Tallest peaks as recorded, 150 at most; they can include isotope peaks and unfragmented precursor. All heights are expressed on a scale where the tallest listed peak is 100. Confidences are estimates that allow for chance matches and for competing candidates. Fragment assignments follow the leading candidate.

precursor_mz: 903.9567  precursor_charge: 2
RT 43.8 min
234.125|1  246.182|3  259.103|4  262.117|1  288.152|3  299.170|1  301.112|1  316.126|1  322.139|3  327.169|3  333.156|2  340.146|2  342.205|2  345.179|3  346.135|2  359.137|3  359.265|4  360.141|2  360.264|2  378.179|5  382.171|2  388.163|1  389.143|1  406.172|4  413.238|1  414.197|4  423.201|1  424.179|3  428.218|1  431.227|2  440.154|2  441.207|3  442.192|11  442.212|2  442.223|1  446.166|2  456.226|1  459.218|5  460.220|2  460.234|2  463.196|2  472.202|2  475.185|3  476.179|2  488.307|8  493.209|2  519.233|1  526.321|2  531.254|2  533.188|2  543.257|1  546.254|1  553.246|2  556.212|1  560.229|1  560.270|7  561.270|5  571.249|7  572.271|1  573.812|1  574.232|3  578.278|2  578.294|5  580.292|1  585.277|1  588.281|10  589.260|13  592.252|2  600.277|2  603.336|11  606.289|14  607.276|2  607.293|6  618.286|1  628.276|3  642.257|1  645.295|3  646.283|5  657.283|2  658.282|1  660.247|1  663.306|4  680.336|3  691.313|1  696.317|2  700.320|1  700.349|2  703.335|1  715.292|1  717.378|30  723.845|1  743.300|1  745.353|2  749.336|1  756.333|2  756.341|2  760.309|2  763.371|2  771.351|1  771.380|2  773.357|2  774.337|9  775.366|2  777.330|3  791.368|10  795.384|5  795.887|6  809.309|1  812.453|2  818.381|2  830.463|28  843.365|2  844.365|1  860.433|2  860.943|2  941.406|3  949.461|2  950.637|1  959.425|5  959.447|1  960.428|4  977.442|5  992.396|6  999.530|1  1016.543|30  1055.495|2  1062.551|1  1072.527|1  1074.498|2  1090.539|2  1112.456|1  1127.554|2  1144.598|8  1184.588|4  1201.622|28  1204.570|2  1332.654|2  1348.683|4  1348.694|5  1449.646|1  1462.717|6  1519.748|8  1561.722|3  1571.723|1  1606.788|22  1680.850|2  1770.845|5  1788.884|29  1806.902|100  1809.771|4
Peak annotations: {"246.182": "y2 +VK", "359.265": "y3 +I", "488.307": "y4 +E", "603.336": "y5 +D", "717.378": "y6 +N", "830.463": "y7 +L", "1016.543": "y8 +W", "1144.598": "y9 +Q", "1201.622": "y10 +G", "1348.694": "y11 +F", "1462.717": "y12 +N", "1519.748": "y13 +G", "1606.788": "y14 +S", "860.433": "y15^2 +L", "288.152": "b3 +SLS", "345.179": "b4 +G", "459.218": "b5 +N", "606.289": "b6 +F", "663.306": "b7 +G", "791.368": "b8 +Q", "977.442": "b9 +W", "1090.539": "b10 +L", "1204.570": "b11 +N", "1561.722": "b14 +DEI", "700.349": "y6-17", "812.453": "y7-18", "999.530": "y8-17", "1127.554": "y9-17", "1184.588": "y10-17", "795.384": "y14-17^2", "327.169": "b4-18", "441.207": "b5-18", "442.192": "b5-17", "588.281": "b6-18", "589.260": "b6-17", "645.295": "b7-18", "646.283": "b7-17", "773.357": "b8-18", "774.337": "b8-17", "959.425": "b9-18", "1072.527": "b10-18", "431.227": "a5", "578.294": "a6", "763.371": "a8", "1806.902": "prec", "234.125": "internal NF-28", "259.103": "internal SGN", "262.117": "internal NF", "333.156": "internal FGQ", "342.205": "internal EIV", "406.172": "internal SGNF", "472.202": "internal LNDE", "519.233": "internal FGQW", "460.220": "b5 iso1", "607.293": "b6 iso1", "795.887": "y14-17^2 iso1", "960.428": "b9-18 iso1"}
Peptide: SLSGNFGQWLNDEIVK
Estimated confidence: very strong, 99%
Other possibilities: none
Chemical formula: C81H123N21O26
Calculated mass: 1805.8948 Da
Bonds covered: 14 of 15
Protein: Hpt domain-containing protein (CCNA_01278, A0A0H3C6Y4)
Protein positions: 40-55
Precursor neutral mass: 1805.899 Da
Residues the ladder does not order: V15-K16

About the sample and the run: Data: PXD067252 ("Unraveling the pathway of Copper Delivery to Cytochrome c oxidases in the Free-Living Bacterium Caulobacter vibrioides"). Derived from Caulobacter vibrioides NA1000. Recorded for this sample: strain: NA1000; material: whole cells. enzyme=trypsin. MS used: timsTOF Pro.